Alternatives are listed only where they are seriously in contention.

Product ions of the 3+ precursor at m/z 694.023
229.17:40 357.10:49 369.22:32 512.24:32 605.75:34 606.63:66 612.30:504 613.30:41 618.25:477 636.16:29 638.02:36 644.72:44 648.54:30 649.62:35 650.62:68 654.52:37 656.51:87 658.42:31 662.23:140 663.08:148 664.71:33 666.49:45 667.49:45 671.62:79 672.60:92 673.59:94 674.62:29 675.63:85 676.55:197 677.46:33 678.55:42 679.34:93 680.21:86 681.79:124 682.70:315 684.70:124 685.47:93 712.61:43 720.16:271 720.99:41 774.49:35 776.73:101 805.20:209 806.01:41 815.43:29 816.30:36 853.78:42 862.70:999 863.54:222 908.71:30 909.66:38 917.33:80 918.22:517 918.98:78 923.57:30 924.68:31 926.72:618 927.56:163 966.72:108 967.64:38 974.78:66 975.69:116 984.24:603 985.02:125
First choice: IDQN[Deamidated]GIDLSTVYQDIKEK (prob. 75%)
Fragment assignments:
923.57 → y7
662.23 → y11 2+
720.16 → y12 2+
776.73 → y13 2+
805.20 → y14 2+
862.70 → y15 2+
926.72 → y16 2+
618.25 → y16 3+
984.24 → y17 2+
656.51 → y17 3+
229.17 → b2
357.10 → b3

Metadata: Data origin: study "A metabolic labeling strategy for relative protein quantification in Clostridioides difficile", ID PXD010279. Sample species: Clostridioides difficile 630. Sample conditions: strain: 630Δerm; material: cells; extract: cytosolic protein fraction; medium: brain heart infusion (BHI) complex medium; time: early stationary phase; internal standard: 15N-labelled cells grown on 15N-CDCM. Enzymatic digestion was performed using trypsin. Data were collected with CID fragmentation on LTQ Orbitrap Velos. Fragments were measured at unit resolution, so match them within 0.5 m/z.